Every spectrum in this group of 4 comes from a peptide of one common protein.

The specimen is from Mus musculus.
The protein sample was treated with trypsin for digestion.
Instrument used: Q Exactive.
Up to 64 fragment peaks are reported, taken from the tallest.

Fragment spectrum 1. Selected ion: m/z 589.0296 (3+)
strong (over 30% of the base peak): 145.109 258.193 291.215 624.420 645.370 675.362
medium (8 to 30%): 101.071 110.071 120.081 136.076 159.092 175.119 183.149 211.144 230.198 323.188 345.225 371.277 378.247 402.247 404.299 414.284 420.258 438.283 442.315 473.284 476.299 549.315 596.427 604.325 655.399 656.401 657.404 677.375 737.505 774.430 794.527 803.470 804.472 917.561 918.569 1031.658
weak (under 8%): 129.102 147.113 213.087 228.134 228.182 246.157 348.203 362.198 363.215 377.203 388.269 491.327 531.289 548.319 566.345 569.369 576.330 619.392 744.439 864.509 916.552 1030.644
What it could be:
1. [iTRAQ4plex]-VLGPLIGVQVPQEK[iTRAQ4plex]: firm
Assignments: 291.22: y1 +K[iTRAQ4plex], 420.26: y2 +E, 548.32: y3 +Q, 645.37: y4 +P, 323.19: y4++, 744.44: y5 +V, 414.28: b3 +[iTRAQ4plex]-VLG, 624.42: b5 +PL, 737.51: b6 +I, 794.53: b7 +G, 402.25: y2-H2O, 531.29: y3-NH3, 596.43: a5, 101.07: imm(Q), 145.11: cleaved tag

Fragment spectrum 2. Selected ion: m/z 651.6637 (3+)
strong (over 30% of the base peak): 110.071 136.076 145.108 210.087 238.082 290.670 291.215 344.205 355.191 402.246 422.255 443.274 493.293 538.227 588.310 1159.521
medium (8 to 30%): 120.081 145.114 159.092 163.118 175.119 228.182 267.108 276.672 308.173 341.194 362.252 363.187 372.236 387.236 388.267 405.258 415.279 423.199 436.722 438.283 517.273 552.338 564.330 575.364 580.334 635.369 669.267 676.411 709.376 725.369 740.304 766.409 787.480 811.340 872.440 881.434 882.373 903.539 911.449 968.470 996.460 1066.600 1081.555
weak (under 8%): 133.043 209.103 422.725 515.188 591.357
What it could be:
1. [iTRAQ4plex]-AQVHEYLGWHADNIR: firm
Assignments: 175.12: y1 +R, 402.25: y3 +NI, 517.27: y4 +D, 588.31: y5 +A, 725.37: y6 +H, 363.19: y6++, 911.45: y7 +W, 968.47: y8 +G, 1081.56: y9 +L, 344.21: b2 +[iTRAQ4plex]-AQ, 443.27: b3 +V, 580.33: b4 +H, 290.67: b4++, 709.38: b5 +E, 355.19: b5++, 872.44: b6 +Y, 436.72: b6++, 881.43: b14-NH3++, 415.28: a3, 552.34: a4, 209.10: int(HA), 267.11: int(HE), 110.07: imm(H), 136.08: imm(Y), 159.09: imm(W), 145.11: cleaved tag

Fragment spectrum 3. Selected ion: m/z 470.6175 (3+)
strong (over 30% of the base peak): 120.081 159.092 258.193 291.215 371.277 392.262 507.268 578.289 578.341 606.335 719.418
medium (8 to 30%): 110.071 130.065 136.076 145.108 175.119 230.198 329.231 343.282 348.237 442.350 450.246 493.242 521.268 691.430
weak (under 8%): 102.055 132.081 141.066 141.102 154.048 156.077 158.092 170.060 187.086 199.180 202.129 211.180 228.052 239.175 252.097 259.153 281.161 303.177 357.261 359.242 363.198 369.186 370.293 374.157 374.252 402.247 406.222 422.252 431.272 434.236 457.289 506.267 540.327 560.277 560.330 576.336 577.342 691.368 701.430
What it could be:
1. [iTRAQ4plex]-GTFGVLLWTK[iTRAQ4plex]: firm
Assignments: 291.22: y1 +K[iTRAQ4plex], 392.26: y2 +T, 578.34: y3 +W, 691.43: y4 +L, 202.13: b1 +[iTRAQ4plex]-G, 303.18: b2 +T, 450.25: b3 +F, 507.27: b4 +G, 606.34: b5 +V, 719.42: b6 +L, 374.25: y2-H2O, 560.33: y3-H2O, 281.16: y3-NH3++, 422.25: a3, 120.08: imm(F), 159.09: imm(W), 145.11: cleaved tag

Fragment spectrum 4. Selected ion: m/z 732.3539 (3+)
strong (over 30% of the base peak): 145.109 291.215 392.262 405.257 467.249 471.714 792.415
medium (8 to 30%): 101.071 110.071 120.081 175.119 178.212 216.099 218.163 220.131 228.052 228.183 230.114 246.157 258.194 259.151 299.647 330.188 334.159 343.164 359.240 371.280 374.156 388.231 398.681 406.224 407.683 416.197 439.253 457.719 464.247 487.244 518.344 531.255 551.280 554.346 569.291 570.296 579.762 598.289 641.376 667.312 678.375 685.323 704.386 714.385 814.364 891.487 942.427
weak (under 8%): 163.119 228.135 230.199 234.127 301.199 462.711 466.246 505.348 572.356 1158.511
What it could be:
1. [iTRAQ4plex]-GQHMSEQFSQVNC[Carbamidomethyl]LNK[iTRAQ4plex]: firm
Assignments: 291.22: y1 +K[iTRAQ4plex], 405.26: y2 +N, 518.34: y3 +L, 678.38: y4 +C[Carbamidomethyl], 792.42: y5 +N, 891.49: y6 +V, 330.19: b2 +[iTRAQ4plex]-GQ, 467.25: b3 +H, 234.13: b3++, 598.29: b4 +M, 299.65: b4++, 685.32: b5 +S, 343.16: b5++, 814.36: b6 +E, 407.68: b6++, 942.43: b7 +Q, 471.71: b7++, 388.23: y2-NH3, 667.31: b5-H2O, 334.16: b5-H2O++, 398.68: b6-H2O++, 462.71: b7-H2O++, 1158.51: b9-H2O, 579.76: b9-H2O++, 439.25: a3, 570.30: a4, 216.10: int(SQ), 228.14: int(QV), 101.07: imm(Q), 110.07: imm(H), 120.08: imm(F), 145.11: cleaved tag

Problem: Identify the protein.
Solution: Glutathione S-transferase theta-2 (Gstt2, Q61133).

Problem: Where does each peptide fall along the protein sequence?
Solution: GQHMSEQFSQVNCLNK (38-53), AQVHEYLGWHADNIR (93-107), GTFGVLLWTK (108-117), VLGPLIGVQVPQEK (118-131).

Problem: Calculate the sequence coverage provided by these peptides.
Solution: The protein has 244 residues and they cover 55 of them (23%).